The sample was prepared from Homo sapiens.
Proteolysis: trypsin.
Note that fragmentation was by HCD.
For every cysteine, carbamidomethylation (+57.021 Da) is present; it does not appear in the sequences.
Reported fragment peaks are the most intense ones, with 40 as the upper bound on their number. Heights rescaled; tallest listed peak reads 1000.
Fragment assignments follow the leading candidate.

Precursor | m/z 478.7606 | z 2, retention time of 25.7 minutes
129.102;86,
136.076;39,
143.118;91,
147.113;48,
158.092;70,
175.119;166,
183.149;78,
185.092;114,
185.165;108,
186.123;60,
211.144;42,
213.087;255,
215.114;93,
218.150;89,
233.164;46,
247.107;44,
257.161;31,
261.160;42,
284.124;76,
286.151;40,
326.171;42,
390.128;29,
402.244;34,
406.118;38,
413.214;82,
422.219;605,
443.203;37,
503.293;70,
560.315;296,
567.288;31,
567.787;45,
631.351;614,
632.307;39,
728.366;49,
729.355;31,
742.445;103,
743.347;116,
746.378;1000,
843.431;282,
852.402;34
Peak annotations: 175.119 [y1], 402.244 [y3], 503.293 [y4], 560.315 [y5], 631.351 [y6], 746.378 [y7], 843.431 [y8], 422.219 [y8^2], 211.144 [b2], 326.171 [b3], 158.092 [y1-NH3], 257.161 [y2-NH3], 728.366 [y7-H2O], 729.355 [y7-NH3], 413.214 [y8-H2O^2], 183.149 [a2], 185.092 [int. PN(deam)-CO], 213.087 [int. PN(deam)], 284.124 [int. PN(deam)A]
Possible identities:
1. LPN(deam)AGTQVR	0.99
Formula: C40H69N13O14; Mass error: -2.1 ppm; Intensity explained: 76%; Bonds covered: 7 of 8; Protein match: Integrin alpha-6 (ITGA6, P23229)